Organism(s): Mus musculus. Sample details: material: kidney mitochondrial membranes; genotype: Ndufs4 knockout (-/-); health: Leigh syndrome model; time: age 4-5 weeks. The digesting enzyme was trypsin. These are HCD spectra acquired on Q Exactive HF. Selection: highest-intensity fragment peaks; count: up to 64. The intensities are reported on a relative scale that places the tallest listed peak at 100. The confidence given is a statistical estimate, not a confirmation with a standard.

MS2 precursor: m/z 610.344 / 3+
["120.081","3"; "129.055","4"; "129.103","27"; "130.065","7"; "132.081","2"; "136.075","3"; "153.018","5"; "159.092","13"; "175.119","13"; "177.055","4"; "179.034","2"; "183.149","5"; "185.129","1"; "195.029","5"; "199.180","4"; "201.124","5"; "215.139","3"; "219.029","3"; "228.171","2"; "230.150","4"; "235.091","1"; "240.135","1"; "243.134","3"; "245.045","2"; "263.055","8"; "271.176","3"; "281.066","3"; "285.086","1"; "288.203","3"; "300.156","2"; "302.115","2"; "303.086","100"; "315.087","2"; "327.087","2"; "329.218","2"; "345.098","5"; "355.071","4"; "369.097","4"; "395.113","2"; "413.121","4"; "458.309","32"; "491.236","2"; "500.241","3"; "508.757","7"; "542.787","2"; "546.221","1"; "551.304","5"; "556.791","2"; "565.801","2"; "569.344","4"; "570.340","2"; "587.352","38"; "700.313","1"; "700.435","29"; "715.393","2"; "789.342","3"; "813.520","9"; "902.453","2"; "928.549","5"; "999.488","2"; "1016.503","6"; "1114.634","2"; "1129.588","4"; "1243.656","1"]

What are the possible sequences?
  KVTKEEWDIIEGLIR [99%]

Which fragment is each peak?
y1 175.119 | y2 288.203 | y4 458.309 | y5 587.352 | y6 700.435 | y7 813.520 | y8 928.549 | y9 1114.634 | y10 1243.656 | b2 228.171 | b3 329.218 | b6 715.393 | b8 1016.503 | b8++ 508.757 | b9 1129.588 | y2-NH3 271.176 | y5-H2O 569.344 | b8-NH3 999.488 | b8-NH3++ 500.241 | b9-NH3++ 556.791 | internal VT 201.124 | internal IE-CO 215.139 | internal TK 230.150 | internal IE 243.134 | internal IEG 300.156 | internal WD 302.115 | W immonium 159.092